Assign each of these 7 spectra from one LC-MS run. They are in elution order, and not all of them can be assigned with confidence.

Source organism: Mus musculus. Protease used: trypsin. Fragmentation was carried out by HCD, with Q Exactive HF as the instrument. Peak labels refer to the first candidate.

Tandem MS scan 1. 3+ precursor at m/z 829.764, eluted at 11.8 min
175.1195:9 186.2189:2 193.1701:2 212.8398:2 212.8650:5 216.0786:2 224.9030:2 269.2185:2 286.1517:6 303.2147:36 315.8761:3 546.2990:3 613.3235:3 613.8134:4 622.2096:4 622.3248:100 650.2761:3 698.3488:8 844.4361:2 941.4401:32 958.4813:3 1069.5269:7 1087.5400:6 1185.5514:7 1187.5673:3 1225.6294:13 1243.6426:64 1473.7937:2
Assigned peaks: y1+ at 175.1195 | y2+ at 303.2147 | y4+ at 546.2990 | b10-H2O+ at 1069.5269 | b10+ at 1087.5400
Rank 1: EYGPSTEPLLLLEEIEKENKR (prob. 0.35)

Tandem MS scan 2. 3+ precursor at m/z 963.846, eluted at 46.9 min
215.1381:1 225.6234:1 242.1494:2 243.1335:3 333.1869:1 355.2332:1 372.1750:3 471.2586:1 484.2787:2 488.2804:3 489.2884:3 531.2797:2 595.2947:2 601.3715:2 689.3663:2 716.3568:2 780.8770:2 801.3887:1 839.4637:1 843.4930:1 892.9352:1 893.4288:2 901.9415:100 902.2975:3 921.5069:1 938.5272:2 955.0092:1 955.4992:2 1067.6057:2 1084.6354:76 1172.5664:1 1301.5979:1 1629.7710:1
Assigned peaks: no ion series assigned
Rank 1: no peptide assigned

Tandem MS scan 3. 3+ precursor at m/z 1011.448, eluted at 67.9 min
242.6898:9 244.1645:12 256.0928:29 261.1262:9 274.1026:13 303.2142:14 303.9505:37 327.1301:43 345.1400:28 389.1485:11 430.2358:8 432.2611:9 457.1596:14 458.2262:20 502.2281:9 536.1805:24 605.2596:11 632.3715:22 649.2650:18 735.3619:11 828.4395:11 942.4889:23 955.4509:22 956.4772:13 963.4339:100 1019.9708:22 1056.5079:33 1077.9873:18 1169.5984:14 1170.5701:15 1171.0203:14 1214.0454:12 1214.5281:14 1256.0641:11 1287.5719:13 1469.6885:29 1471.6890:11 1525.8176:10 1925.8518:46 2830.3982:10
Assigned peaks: b3-H2O+ at 256.0928 | int IM[Oxidation] at 261.1262 | b3+ at 274.1026 | y2+ at 303.2142 | b4-H2O+ at 327.1301 | b4+ at 345.1400 | int SWD at 389.1485 | y3+ at 432.2611 | int PEDD at 457.1596 | b5+ at 458.2262 | int SWDI at 502.2281 | int M[Oxidation]SWD at 536.1805 | b6+ at 605.2596 | y5+ at 632.3715 | y13++ at 735.3619 | y7+ at 955.4509 | y17++ at 963.4339 | y18++ at 1019.9708 | y8+ at 1056.5079 | y9+ at 1169.5984 | y21++ at 1214.0454 | y22++ at 1287.5719 | y13+ at 1469.6885 | y17+ at 1925.8518
Rank 1: ADSAIM[Oxidation]SWDIPEDDGGGEITC[Carbamidomethyl]YSIEKR isolated at M+1 (prob. 0.99)
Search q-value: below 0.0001
Source protein: Titin (Ttn, A2ASS6)
Taxon: Mus musculus

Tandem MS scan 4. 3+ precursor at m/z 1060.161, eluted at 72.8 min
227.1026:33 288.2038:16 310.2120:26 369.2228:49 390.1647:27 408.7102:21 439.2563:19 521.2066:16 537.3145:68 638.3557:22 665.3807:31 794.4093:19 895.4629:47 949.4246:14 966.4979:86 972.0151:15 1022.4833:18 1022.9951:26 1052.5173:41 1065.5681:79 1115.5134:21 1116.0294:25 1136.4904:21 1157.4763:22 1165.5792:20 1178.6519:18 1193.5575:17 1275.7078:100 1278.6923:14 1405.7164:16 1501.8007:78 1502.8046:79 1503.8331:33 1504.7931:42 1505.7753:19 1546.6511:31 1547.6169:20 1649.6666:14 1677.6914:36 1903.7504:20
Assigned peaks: int EP at 227.1026 | int PIV at 310.2120 | y3+ at 369.2228 | int EPY at 390.1647 | int EPIV at 439.2563 | y5+ at 537.3145 | y12++ at 638.3557 | y6+ at 665.3807 | y7+ at 794.4093 | y8+ at 895.4629 | b9+ at 949.4246 | y9+ at 966.4979 | y18++ at 1022.4833 | y10+ at 1065.5681 | y20++ at 1115.5134 | y11+ at 1178.6519 | y22++ at 1193.5575 | y12+ at 1275.7078 | y14+ at 1501.8007 | y14+ 13C at 1502.8046 | b14+ at 1546.6511 | a15+ at 1649.6666 | b15+ at 1677.6914 | b17+ at 1903.7504
Rank 1: VSAENEYGVGEPYEMPEPIVATEQPAPPR with a sodium ion in place of a proton (+21.982 Da) (unlocalised) (prob. 0.90)
Source protein: Titin (Ttn, A2ASS6)
Taxon: Mus musculus

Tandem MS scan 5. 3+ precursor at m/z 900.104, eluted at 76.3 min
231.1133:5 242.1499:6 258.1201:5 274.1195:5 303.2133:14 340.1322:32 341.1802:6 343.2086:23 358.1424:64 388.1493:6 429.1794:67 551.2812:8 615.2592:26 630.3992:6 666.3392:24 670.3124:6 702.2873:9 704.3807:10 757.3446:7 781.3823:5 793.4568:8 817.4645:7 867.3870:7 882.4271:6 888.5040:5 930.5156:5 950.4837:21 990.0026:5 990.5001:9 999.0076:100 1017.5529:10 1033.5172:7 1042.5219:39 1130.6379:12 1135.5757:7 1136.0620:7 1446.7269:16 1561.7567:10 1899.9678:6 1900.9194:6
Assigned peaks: int LQ at 242.1499 | int WS at 274.1195 | y2+ at 303.2133 | b3-H2O+ at 340.1322 | b3+ at 358.1424 | b4+ at 429.1794 | int PPLQD at 551.2812 | b5+ at 615.2592 | y5+ at 630.3992 | b6+ at 702.2873 | y14++ at 781.3823 | y6+ at 793.4568 | y7+ at 930.5156 | y17++ at 950.4837 | y18-H2O++ at 990.0026 | y18-NH3++ at 990.5001 | y18++ at 999.0076 | y8+ at 1017.5529 | y19-H2O++ at 1033.5172 | y19++ at 1042.5219 | y9+ at 1130.6379 | y20++ at 1135.5757 | y13+ at 1446.7269 | y14+ at 1561.7567 | y17+ at 1899.9678
Rank 1: C[Pyro-carbamidomethyl]TLAWSPPLQDGGSDISHYVVEKR (prob. 0.70)

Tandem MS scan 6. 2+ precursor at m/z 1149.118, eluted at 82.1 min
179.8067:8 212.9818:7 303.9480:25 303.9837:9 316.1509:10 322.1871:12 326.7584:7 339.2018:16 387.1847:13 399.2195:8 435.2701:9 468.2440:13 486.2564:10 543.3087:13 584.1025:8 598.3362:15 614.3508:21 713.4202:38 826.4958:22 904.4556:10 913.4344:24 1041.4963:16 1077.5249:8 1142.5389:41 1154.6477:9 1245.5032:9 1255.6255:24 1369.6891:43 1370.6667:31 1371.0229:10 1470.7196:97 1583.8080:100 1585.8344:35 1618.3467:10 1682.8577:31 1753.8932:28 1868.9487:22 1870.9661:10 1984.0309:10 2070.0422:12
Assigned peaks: int SLD at 316.1509 | y2+ at 322.1871 | int SLDA at 387.1847 | int LDAV at 399.2195 | y3+ at 435.2701 | b5+ at 543.3087 | y4+ at 598.3362 | b6+ at 614.3508 | b7+ at 713.4202 | b8+ at 826.4958 | y7+ at 913.4344 | y8+ at 1041.4963 | y9+ at 1142.5389 | y10+ at 1255.6255 | y11+ at 1369.6891 | y12+ at 1470.7196 | y13+ at 1583.8080 | y14+ at 1682.8577 | y15+ at 1753.8932 | y16+ at 1868.9487
Rank 1: VKSLDAVITNLTQGEEYLFR isolated at M+1 (prob. 0.99)
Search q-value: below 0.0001

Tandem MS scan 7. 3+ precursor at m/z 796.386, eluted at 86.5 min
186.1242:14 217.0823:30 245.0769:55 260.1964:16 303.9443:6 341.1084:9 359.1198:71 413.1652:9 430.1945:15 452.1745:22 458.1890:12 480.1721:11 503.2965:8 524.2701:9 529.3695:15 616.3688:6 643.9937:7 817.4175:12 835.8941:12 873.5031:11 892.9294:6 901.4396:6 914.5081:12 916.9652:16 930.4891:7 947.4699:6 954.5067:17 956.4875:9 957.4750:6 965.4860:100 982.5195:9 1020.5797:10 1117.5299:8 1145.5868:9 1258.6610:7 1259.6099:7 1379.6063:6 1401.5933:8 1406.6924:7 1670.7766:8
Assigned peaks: no ion series assigned
Rank 1: none found